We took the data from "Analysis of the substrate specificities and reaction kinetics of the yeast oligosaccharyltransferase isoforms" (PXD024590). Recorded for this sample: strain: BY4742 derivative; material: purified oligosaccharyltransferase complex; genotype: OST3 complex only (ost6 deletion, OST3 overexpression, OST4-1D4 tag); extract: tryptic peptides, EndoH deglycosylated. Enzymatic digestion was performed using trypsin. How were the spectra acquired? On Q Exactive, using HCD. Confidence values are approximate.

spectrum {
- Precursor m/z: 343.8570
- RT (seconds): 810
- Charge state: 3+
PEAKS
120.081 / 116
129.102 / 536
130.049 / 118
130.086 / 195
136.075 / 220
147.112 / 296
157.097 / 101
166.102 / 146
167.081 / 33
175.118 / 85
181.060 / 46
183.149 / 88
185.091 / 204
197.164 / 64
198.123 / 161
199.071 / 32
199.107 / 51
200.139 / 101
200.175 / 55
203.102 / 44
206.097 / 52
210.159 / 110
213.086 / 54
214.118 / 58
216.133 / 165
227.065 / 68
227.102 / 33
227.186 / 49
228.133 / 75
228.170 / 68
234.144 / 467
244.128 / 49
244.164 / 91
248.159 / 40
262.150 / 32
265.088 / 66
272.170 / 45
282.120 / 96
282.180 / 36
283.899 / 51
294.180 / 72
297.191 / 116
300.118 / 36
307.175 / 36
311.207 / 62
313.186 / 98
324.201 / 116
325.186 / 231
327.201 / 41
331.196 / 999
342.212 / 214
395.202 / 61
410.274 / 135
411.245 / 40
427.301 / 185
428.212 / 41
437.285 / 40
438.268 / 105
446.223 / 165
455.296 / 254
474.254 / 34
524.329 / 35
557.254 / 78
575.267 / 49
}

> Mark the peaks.
147.112 [y1 +K], 234.144 [y2 +S], 331.196 [y3 +P], 166.102 [y3^2], 446.223 [y4 +D], 575.267 [y5 +E], 228.170 [b2 +KV], 342.212 [b3 +N], 455.296 [b4 +L], 129.102 [y1-18], 130.086 [y1-17], 216.133 [y2-18], 313.186 [y3-18], 157.097 [y3-18^2], 428.212 [y4-18], 557.254 [y5-18], 210.159 [b2-18], 324.201 [b3-18], 325.186 [b3-17], 437.285 [b4-18], 438.268 [b4-17], 200.175 [a2], 427.301 [a4], 167.081 [PS-18 internal], 185.091 [PS internal], 200.139 [NL-28 internal], 213.086 [DP internal], 214.118 [VN internal], 228.133 [NL internal], 300.118 [DPS internal], 327.201 [VNL internal]

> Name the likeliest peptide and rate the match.
#1 KVNLEDPSK, probability 0.99

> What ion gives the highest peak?
At m/z 331.196: y3, corresponding to the last 3 residues (PSK), charge 1+.

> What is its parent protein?
Dolichyl-diphosphooligosaccharide--protein glycosyltransferase subunit 3 (OST3, P48439), residues 110 to 118.

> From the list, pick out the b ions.
b2, b3 and b4.

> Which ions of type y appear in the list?
y1, y2, y3, y4 and y5.